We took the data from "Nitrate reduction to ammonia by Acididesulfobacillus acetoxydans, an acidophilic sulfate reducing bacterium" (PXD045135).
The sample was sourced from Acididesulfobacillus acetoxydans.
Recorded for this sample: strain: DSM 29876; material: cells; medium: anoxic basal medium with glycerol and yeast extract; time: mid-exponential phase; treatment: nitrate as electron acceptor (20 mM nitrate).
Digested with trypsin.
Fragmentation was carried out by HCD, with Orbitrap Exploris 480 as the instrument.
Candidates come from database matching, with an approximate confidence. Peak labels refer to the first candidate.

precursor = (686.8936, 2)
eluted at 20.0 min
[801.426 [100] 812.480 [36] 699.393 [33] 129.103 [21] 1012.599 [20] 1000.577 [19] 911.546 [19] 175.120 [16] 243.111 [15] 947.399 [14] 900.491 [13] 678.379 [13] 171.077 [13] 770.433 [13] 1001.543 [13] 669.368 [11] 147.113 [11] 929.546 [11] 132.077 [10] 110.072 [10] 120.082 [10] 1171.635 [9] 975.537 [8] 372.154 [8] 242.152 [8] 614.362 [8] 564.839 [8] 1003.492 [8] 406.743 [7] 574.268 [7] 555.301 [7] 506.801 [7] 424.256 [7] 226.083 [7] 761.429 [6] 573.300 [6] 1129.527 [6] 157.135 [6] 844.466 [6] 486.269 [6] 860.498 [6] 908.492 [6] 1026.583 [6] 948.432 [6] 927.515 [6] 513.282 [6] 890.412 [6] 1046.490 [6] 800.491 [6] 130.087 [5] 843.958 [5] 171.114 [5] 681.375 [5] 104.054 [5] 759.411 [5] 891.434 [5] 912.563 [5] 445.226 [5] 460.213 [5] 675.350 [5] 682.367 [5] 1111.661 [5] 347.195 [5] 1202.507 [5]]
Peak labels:
m/z 120.082: imm(F)
m/z 157.135: a2+
m/z 175.120: y1+
m/z 242.152: b3+
m/z 513.282: b5+
m/z 614.362: y6+
m/z 678.379: parent-NH3++
m/z 759.411: b7+
m/z 761.429: y7+
m/z 860.498: y8+
m/z 927.515: b9+
m/z 975.537: y9+
m/z 1026.583: b10+
m/z 1171.635: y11-NH3+
Suggested sequence: AIGRDVFPAVATR, 99%
Elemental formula: C61H101N19O17
Calculated monoisotopic mass: 1371.7623 Da
Precursor error: +7.5 ppm
Explained intensity: 17%
Bond coverage: 8 of 12
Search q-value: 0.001
Organism: Acididesulfobacillus acetoxydans
Precursor neutral mass: 1371.773 Da
Peptide ends: one end was not made by the enzyme
Stretches of unproven order: A1-G3, P8-A9, A11-T12